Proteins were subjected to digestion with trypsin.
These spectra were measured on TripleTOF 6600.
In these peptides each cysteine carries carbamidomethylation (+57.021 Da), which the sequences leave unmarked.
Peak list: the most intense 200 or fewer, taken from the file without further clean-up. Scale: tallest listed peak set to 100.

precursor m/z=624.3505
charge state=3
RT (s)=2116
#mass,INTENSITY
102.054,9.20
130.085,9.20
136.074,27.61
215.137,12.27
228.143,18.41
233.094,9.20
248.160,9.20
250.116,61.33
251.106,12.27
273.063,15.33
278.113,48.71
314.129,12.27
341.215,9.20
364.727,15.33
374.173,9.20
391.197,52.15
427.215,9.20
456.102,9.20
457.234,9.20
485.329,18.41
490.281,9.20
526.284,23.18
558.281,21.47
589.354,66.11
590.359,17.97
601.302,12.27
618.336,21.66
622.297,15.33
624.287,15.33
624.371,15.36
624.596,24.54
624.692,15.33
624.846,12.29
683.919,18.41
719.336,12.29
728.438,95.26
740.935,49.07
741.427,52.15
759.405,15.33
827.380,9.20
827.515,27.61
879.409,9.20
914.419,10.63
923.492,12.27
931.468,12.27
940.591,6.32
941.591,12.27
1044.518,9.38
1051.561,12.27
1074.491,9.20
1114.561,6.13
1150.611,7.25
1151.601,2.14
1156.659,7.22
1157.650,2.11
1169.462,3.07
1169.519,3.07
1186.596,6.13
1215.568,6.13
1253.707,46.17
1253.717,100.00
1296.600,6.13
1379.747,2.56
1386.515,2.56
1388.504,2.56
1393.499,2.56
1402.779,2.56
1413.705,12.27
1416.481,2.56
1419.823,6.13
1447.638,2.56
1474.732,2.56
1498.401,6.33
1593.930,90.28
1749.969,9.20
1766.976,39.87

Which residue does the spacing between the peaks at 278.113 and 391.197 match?
Between the peaks lies a gap of 113.084, matching leucine or isoleucine (L/I), for which the residue mass is 113.084.

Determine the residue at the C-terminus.
Arginine [R].

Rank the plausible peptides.
NYLNLPSEIVPNTLKR
Certainty: very strong
Competing matches: nothing close

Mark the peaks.
102.054 = imm. E | 136.074 = imm. Y | 215.137 = int TL | 250.116 = a_2+ | 278.113 = b_2+ | 364.727 = y_6++ | 374.173 = b_3-NH3+ | 391.197 = b_3+ | 526.284 = int PSEIV | 601.302 = b_5-NH3+ | 618.336 = b_5+ | 683.919 = y_12++ | 728.438 = y_6+ | 740.935 = y_13++ | 827.515 = y_7+ | 914.419 = b_8-NH3+ | 931.468 = b_8+ | 940.591 = y_8+ | 1044.518 = b_9+ | 1156.659 = y_10+ | 1253.717 = y_11+ | 1593.930 = y_14+